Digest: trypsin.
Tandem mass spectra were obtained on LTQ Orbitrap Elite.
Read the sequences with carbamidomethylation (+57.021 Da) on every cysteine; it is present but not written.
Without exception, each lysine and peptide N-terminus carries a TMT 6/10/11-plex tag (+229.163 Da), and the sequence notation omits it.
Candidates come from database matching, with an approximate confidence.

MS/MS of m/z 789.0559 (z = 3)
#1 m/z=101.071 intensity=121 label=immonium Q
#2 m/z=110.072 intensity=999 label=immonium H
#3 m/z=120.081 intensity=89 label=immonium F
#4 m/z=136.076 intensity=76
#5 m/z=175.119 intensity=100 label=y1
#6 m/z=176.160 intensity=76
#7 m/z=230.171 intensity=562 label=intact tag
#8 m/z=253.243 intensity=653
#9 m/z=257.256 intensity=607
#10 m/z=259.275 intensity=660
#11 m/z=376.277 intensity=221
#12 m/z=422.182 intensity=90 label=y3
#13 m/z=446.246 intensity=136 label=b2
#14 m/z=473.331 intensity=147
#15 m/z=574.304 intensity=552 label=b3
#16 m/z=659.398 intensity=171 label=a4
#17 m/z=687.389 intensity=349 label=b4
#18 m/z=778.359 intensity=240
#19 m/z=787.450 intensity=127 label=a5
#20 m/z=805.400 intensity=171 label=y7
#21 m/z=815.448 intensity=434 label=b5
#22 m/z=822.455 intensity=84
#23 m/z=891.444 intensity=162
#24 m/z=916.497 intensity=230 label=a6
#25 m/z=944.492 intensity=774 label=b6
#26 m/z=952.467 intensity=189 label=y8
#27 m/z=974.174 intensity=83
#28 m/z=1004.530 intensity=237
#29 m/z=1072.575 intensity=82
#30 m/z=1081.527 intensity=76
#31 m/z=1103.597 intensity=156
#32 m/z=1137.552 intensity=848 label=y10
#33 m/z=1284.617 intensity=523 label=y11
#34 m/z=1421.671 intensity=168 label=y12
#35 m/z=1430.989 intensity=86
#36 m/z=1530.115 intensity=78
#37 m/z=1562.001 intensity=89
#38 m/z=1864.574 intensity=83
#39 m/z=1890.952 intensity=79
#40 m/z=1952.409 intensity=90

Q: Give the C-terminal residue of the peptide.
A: Arginine, R.

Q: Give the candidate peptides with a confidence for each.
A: SEQLQEHFGQFGNIVSCR - secure
Another precursor seems to contribute: SSEMNILVPK (2+), giving y1 376.277, y2 473.331, b5 778.359, b6 891.444, b7 1004.530, b8 1103.597